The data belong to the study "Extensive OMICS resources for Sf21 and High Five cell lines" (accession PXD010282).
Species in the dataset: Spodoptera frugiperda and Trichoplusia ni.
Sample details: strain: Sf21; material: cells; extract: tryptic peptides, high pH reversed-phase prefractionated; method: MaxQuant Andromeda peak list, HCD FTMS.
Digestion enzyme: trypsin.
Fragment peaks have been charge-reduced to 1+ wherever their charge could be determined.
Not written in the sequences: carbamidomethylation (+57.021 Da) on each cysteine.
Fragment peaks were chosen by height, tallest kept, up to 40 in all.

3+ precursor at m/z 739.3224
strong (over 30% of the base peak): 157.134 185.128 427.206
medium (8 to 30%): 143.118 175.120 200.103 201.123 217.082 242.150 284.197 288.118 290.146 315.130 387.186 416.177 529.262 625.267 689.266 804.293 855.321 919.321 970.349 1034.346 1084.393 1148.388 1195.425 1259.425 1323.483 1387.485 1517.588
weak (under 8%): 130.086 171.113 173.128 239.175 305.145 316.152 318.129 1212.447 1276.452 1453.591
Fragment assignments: 175.120 [y1], 290.146 [y2], 427.206 [y3], 689.266 [y5], 804.293 [y6], 919.321 [y7], 1034.346 [y8], 1148.388 [y9], 1276.452 [y10], 1517.588 [y12], 185.128 [b2], 284.197 [b3], 625.267 [y5-CH4SO], 855.321 [y7-CH4SO], 970.349 [y8-CH4SO], 1084.393 [y9-CH4SO], 1212.447 [y10-CH4SO], 1259.425 [y10-NH3], 1387.485 [y11-NH3], 1453.591 [y12-CH4SO], 157.134 [a2], 143.118 [AV-CO internal], 171.113 [AV internal], 173.128 [VT-CO internal], 200.103 [AQ internal], 201.123 [VT internal], 217.082 [TD internal], 242.150 [QL internal], 288.118 [TDA internal], 315.130 [DAQ internal], 316.152 [VTD internal], 387.186 [AVTD internal], 416.177 [TDAQ internal]
Peptide call: IAVTDAQLQQNN[Deamidated]DDM[Oxidation]DHDR
Reliability: 98%
Modified residues: deamidation on N12 and oxidation on M15; Calculated mass: 2214.9448 Da; Error: +0.3 ppm; Cleavages seen: 12 of 18; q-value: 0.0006; From protein: E1 ubiquitin-activating enzyme (LOC118269427, A0A2H1X2R9); Stretches of unproven order: I1-A2, T4-Q7, L8-Q9, M15-D16